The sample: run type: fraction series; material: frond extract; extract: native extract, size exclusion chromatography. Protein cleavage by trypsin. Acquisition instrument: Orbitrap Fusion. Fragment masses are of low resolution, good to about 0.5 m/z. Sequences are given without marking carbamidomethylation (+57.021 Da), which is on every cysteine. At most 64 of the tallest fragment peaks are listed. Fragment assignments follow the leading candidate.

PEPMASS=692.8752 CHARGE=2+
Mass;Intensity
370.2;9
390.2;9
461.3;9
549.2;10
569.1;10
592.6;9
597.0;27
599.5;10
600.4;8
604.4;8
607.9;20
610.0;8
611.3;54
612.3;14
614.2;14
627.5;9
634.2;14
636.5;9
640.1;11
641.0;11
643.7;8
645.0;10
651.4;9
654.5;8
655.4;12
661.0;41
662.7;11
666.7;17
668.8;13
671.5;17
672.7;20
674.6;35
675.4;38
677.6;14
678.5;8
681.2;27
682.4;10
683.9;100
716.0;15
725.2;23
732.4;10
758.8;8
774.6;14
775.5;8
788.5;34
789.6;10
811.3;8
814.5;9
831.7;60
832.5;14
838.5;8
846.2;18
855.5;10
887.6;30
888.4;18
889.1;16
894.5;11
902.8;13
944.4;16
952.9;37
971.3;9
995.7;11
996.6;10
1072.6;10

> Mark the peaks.
- y3 +NEK, 390.2
- y4 +A, 461.3
- y7 +VDI, 788.5
- y8 +V, 887.6
- y10 +GQ, 1072.6
- y12(2+) +AA, 607.9
- b5, 370.2
- b9, 811.3
- b11 +IA, 995.7
- prec-H2O(2+), 683.9
- y7 M+1, 789.6

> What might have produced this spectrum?
GLAAGQVVDIANEK
Conf.: 0.99

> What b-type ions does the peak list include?
b5, b9 and b11.